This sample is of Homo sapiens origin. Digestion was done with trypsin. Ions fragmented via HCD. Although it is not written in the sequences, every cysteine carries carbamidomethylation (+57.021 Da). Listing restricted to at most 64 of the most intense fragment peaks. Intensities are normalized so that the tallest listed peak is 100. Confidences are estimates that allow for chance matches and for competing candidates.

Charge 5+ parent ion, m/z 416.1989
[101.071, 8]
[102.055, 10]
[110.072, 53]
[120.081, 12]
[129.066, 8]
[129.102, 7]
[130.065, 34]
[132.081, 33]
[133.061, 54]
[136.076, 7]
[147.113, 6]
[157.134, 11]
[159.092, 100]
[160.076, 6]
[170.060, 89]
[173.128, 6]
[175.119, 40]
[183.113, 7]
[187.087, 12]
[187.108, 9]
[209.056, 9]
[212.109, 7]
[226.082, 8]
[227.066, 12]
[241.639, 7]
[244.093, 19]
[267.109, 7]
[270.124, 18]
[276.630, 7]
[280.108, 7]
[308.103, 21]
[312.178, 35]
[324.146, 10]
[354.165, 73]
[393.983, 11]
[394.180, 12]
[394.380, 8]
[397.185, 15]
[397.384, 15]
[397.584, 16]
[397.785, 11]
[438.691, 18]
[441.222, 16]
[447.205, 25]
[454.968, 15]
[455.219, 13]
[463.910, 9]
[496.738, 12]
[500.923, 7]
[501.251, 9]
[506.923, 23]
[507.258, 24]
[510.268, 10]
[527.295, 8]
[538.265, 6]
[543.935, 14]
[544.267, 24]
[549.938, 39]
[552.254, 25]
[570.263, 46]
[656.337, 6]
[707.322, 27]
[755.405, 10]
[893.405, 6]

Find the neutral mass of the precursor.
2075.958 Da. Working: subtract the proton mass 1.00728 from the m/z, then multiply by 5.

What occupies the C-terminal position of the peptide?
R, that is, arginine.

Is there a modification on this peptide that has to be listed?
No modifications to list.

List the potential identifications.
DQWEERIQVWHEEHR 99%

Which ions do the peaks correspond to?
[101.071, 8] [Imm-Q]
[102.055, 10] [Imm-E]
[110.072, 53] [Imm-H]
[120.081, 12] [unknown]
[129.066, 8] [unknown]
[129.102, 7] [unknown]
[130.065, 34] [unknown]
[132.081, 33] [unknown]
[133.061, 54] [unknown]
[136.076, 7] [unknown]
[147.113, 6] [unknown]
[157.134, 11] [unknown]
[159.092, 100] [Imm-W]
[160.076, 6] [unknown]
[170.060, 89] [unknown]
[173.128, 6] [unknown]
[175.119, 40] [y1+]
[183.113, 7] [unknown]
[187.087, 12] [unknown]
[187.108, 9] [unknown]
[209.056, 9] [unknown]
[212.109, 7] [y3-H2O++]
[226.082, 8] [b2-H2O+]
[227.066, 12] [b2-NH3+]
[241.639, 7] [unknown]
[244.093, 19] [b2+]
[267.109, 7] [HE internal]
[270.124, 18] [unknown]
[276.630, 7] [y4-H2O++]
[280.108, 7] [unknown]
[308.103, 21] [unknown]
[312.178, 35] [y2+]
[324.146, 10] [WH internal]
[354.165, 73] [y5++]
[393.983, 11] [unknown]
[394.180, 12] [unknown]
[394.380, 8] [unknown]
[397.185, 15] [unknown]
[397.384, 15] [unknown]
[397.584, 16] [unknown]
[397.785, 11] [unknown]
[438.691, 18] [y6-NH3++]
[441.222, 16] [y3+]
[447.205, 25] [y6++]
[454.968, 15] [unknown]
[455.219, 13] [unknown]
[463.910, 9] [y10+++]
[496.738, 12] [y7++]
[500.923, 7] [unknown]
[501.251, 9] [unknown]
[506.923, 23] [y11+++]
[507.258, 24] [y11+++ isotope]
[510.268, 10] [unknown]
[527.295, 8] [ERIQ internal]
[538.265, 6] [unknown]
[543.935, 14] [unknown]
[544.267, 24] [unknown]
[549.938, 39] [y12+++]
[552.254, 25] [y4-H2O+]
[570.263, 46] [y4+]
[656.337, 6] [unknown]
[707.322, 27] [y5+]
[755.405, 10] [unknown]
[893.405, 6] [y6+]